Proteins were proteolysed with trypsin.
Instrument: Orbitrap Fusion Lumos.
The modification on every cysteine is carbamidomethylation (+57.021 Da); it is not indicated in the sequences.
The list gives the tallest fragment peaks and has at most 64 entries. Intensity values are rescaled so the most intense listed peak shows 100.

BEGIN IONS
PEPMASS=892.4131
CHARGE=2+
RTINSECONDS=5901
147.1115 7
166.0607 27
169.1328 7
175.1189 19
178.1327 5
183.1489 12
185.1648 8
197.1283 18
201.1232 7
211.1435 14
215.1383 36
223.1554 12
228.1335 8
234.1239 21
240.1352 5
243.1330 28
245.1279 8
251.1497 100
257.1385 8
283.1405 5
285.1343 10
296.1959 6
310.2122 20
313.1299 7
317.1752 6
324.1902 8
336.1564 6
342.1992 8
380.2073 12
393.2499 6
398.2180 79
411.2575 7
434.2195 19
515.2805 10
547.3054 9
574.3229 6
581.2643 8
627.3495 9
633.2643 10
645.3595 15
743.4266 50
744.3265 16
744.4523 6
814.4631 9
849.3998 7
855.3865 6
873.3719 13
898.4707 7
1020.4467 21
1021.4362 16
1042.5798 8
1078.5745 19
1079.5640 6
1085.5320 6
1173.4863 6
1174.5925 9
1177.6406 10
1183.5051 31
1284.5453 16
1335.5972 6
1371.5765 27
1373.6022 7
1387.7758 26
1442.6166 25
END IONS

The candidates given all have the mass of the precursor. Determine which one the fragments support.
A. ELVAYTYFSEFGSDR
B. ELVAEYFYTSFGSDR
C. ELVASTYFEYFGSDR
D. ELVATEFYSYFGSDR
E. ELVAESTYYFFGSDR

Option C: ELVASTYFEYFGSDR. A count of matched b and y ions gives 6 for A, 6 for B, 11 for C, 7 for D and 6 for E.

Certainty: 99%
Ions assigned: 215.1383 [a2]; 1183.5051 [y9]; 243.1330 [b2]; 1371.5765 [y11]; 1442.6166 [y12]; 1020.4467 [y8]; 175.1189 [y1]; 1284.5453 [y10]; 744.3265 [y6]; 873.3719 [y7]; 324.1902 [b3-H2O]; 581.2643 [y5]; 342.1992 [b3]
Probable second peptide in the scan: IHFPLVTYAPVISAEK/2 at m/z 893.00, with 147.1115 [y1]; 251.1497 [b2]; 398.2180 [b3]; 434.2195 [y4]; 547.3054 [y5]; 743.4266 [y7]; 814.4631 [y8]; 1078.5745 [y10]; 1177.6406 [y11]; 1387.7758 [y13]